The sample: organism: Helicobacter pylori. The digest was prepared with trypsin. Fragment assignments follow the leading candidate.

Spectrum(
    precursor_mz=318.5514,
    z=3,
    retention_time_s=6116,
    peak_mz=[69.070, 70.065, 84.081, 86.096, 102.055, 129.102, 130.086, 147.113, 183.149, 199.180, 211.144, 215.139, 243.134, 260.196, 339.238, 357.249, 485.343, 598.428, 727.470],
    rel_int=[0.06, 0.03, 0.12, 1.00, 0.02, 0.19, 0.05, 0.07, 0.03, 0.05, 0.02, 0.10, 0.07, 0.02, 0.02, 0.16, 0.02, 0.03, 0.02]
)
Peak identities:
  147.113 y1
  260.196 y2
  357.249 y3
  485.343 y4
  598.428 y5
  727.470 y6
  129.102 y1-H2O
  130.086 y1-NH3
  339.238 y3-H2O
  199.180 a2
  183.149 int PL-CO
  211.144 int PL
  215.139 int LE-CO
  243.134 int LE
  70.065 P immonium
  84.081 K-NH3 immonium
  86.096 L/I immonium
  102.055 E immonium
Sequence: ILEIKPLK
Est. probability: 0.99
Error: +0.3 ppm
Explained intensity: 97%
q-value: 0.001